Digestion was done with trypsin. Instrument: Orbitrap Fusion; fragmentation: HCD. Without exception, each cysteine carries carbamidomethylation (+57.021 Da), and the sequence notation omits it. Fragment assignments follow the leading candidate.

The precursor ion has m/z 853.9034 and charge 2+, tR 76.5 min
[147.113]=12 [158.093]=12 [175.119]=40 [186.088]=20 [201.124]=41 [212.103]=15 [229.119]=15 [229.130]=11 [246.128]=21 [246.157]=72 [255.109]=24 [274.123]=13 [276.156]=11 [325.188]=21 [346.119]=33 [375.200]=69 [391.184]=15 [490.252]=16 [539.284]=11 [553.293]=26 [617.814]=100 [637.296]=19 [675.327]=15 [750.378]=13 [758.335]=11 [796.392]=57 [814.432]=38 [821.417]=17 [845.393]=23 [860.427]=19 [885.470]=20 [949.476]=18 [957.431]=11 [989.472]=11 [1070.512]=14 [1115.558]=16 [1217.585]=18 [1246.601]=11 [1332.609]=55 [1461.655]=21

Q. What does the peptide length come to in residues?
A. 14 residues long.

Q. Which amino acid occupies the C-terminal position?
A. Arginine (R)

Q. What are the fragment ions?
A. 175.12 y1 +R, 246.16 y2 +A, 375.20 y3 +E, 637.30 y5 +FD, 750.38 y6 +I, 821.42 y7 +A, 949.48 y8 +Q, 553.29 y9++ +R, 617.81 y10++ +E, 675.33 y11++ +D, 796.39 y13++ +IE, 229.12 b2 +DI, 758.34 b6, 957.43 b8 +QA, 1070.51 b9 +I, 1217.59 b10 +F, 1332.61 b11 +D, 1461.66 b12 +E, 158.09 y1-NH3, 229.13 y2-NH3, 201.12 a2, 845.39 parent-NH3++

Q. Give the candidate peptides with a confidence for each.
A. DIEDERQAIFDEAR
Confidence in the match: confident, 99%
Not ruled out: none in contention
Likely co-fragmented peptide: GQCLMTEAPNIVDEK (2+, m/z 852.90): 147.11 y1, 186.09 b2, 276.16 y2, 346.12 b3, 391.18 y3, 490.25 y4, 814.43 y7, 885.47 y8, 1115.56 y10, 1246.60 y11